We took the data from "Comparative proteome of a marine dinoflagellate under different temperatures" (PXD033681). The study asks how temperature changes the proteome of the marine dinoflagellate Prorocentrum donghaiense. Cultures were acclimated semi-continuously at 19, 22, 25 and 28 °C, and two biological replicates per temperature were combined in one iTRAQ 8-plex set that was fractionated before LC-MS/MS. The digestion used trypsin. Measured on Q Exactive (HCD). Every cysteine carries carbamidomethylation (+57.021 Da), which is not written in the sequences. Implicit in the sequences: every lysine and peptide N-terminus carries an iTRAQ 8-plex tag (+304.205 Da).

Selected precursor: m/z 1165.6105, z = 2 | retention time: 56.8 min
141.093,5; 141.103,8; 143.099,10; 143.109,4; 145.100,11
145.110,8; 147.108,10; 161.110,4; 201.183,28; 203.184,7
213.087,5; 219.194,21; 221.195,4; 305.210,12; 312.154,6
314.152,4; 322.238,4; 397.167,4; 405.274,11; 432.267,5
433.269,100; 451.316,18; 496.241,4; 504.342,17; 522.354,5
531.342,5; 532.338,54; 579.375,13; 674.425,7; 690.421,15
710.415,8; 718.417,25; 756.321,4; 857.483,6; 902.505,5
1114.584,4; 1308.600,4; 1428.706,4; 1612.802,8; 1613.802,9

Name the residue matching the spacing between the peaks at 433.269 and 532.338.
Delta = 99.069; match: valine (V) (residue mass 99.068).

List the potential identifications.
QVWPSPDVMEFMGAK
Estimated confidence: 0.99

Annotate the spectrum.
* 451.316 = y1 +K
* 522.354 = y2 +A
* 579.375 = y3 +G
* 710.415 = y4 +M
* 857.483 = y5 +F
* 1428.706 = y10
* 1612.802 = y12 +PS
* 433.269 = b1 +Q
* 532.338 = b2 +V
* 718.417 = b3 +W
* 902.505 = b5 +PS
* 1114.584 = b7 +PD
* 405.274 = a1
* 504.342 = a2
* 690.421 = a3
* 213.087 = internal PD
* 312.154 = internal PDV
* 496.241 = internal PSPDV
* 305.210 = intact tag
* 1613.802 = y12 isotope

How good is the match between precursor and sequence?
The m/z calculates to 1165.6103, so the error is +0.2 ppm.

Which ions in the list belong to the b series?
b1, b2, b3, b5 and b7.

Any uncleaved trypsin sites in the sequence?
Missed sites: 0.